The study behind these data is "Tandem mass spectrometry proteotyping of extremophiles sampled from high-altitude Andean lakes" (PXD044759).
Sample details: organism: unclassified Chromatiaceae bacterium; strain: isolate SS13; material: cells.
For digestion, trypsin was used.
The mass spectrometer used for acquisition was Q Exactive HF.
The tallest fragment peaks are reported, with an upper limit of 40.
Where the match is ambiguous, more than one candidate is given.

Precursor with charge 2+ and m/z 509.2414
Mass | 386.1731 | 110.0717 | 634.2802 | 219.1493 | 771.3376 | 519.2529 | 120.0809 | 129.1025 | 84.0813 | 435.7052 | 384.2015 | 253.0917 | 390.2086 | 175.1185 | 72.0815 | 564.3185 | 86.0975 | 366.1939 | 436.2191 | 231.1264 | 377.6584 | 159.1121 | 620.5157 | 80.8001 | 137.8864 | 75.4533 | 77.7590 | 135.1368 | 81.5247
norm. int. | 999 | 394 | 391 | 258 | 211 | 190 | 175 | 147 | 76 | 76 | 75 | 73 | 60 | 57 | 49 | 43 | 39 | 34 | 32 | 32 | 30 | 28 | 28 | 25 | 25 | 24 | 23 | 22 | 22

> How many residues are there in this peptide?
It has 8 residues.

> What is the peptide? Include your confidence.
FVHDETNR (99%)

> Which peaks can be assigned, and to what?
175.12 -> y1, 390.21 -> y3, 519.25 -> y4, 634.28 -> y5, 771.34 -> y6, 386.17 -> y6++, 435.71 -> y7++, 384.20 -> b3, 377.66 -> y6-NH3++, 366.19 -> b3-H2O, 219.15 -> a2, 253.09 -> int HD, 72.08 -> immonium V, 110.07 -> immonium H, 120.08 -> immonium F

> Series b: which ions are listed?
b3.

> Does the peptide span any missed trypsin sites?
None.

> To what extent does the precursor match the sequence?
The expected m/z is 509.2411, making the error +0.7 ppm.